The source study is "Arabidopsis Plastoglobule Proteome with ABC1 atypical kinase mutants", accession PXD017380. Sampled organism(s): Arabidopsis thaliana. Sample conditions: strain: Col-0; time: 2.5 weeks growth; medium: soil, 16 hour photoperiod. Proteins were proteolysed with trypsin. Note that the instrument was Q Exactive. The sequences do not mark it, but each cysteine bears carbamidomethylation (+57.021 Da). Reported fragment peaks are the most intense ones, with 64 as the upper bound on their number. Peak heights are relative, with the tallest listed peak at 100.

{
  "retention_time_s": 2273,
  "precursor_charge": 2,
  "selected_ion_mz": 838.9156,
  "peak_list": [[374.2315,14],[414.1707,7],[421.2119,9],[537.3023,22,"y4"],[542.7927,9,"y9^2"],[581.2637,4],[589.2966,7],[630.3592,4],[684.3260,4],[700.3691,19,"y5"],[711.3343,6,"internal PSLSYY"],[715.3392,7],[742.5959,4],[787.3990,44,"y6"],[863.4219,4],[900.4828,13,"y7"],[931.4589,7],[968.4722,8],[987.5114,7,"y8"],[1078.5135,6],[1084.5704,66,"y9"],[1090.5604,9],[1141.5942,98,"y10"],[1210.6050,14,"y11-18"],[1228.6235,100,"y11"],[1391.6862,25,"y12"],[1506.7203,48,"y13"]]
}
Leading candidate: AVDYSGPSLSYYINK - 0.99
PTMs: none
Chemical formula: C77H113N17O25
Calculated monoisotopic mass: 1675.8094 Da
Precursor mass error: +4.3 ppm
Explained intensity: 84%
Cleavages seen: 10 of 14
Measured neutral mass: 1675.817 Da